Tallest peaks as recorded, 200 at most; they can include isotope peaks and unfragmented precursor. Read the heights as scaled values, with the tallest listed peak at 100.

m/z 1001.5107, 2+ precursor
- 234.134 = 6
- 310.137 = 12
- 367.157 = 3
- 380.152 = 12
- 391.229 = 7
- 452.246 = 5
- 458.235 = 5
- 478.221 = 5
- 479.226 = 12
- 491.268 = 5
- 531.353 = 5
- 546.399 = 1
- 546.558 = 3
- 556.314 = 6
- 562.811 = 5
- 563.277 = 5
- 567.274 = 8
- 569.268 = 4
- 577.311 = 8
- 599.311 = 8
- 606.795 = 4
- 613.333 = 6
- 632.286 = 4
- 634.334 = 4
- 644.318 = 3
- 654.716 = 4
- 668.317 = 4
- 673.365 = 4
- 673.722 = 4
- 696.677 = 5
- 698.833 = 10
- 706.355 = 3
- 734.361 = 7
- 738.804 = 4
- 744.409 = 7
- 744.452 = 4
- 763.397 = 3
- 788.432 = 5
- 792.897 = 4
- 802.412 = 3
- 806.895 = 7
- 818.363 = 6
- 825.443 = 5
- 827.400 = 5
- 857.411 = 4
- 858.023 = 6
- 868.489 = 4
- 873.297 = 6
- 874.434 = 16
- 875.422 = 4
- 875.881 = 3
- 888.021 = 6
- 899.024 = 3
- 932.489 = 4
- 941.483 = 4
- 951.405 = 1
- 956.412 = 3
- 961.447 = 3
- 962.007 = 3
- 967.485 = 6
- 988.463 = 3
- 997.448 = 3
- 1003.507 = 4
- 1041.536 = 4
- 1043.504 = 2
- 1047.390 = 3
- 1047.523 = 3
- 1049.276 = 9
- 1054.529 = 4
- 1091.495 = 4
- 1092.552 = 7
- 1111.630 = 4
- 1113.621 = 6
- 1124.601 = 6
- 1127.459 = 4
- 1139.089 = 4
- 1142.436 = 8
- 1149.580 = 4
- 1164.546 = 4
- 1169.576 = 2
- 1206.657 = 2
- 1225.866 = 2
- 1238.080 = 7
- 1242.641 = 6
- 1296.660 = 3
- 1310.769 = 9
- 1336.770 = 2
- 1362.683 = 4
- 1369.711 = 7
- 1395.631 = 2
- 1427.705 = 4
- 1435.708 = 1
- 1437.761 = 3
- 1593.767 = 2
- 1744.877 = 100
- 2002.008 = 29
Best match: EKPPDPYLWLADWLMK, probability 0.85
Molecular formula: C97H140N20O24S; Precursor mass error: -0.1 ppm; Explained intensity: 32%; Bonds covered: 6 of 15; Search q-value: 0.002
Annotation: 310.137 [internal PPD]; 391.229 [y3]; 452.246 [b4]; 567.274 [b5]; 577.311 [y4]; 673.365 [internal PYLWL]; 744.409 [internal PYLWLA]; 827.400 [b7]; 1435.708 [y11]; 1593.767 [b13-H2O]; 1744.877 [y14]; 2002.008 [p]

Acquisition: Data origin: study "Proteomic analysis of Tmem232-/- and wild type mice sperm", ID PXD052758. The sample is from Mus musculus. Recorded for this sample: material: sperm from caudal epididymis; time: 8 weeks old; multiplexed genotypes: Tmem232 knockout and wild type. Digestion was done with trypsin. Instrument for these spectra: timsTOF Pro. These are deconvoluted peaks, so an ion of higher charge, the precursor included, can appear at its 1+ m/z.